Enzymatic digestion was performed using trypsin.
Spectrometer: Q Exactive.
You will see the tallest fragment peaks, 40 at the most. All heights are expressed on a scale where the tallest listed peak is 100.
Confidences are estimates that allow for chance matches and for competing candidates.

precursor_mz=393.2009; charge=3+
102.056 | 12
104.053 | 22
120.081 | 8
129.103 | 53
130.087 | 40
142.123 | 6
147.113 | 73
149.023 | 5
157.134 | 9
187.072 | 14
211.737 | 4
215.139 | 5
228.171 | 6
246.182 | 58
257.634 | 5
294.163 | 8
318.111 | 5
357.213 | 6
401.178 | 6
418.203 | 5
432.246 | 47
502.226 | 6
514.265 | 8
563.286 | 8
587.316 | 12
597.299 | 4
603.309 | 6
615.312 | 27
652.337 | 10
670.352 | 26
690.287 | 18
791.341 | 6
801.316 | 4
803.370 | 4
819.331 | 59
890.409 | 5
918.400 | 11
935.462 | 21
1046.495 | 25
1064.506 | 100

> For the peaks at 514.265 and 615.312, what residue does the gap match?
A residue mass of 101.048, that of threonine (T), matches the observed gap of 101.047.

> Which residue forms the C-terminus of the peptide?
Lysine (K)

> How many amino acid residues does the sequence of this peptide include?
10 residues long.

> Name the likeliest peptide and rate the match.
IERDTMGEVK
Estimated probability: 0.99

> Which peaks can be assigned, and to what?
102.056 -> imm. E, 104.053 -> imm. M, 129.103 -> y(1)-H2O, 130.087 -> y(1)-NH3, 147.113 -> y(1), 187.072 -> int(GE), 215.139 -> a(2), 228.171 -> y(2)-H2O, 246.182 -> y(2), 257.634 -> b(4)++, 318.111 -> int(MGE), 357.213 -> y(3)-H2O, 401.178 -> int(ERD), 432.246 -> y(4), 502.226 -> int(ERDT), 514.265 -> b(4), 563.286 -> y(5), 587.316 -> a(5), 597.299 -> b(5)-H2O, 615.312 -> b(5), 803.370 -> b(7), 935.462 -> y(8), 1046.495 -> y(9)-H2O, 1064.506 -> y(9)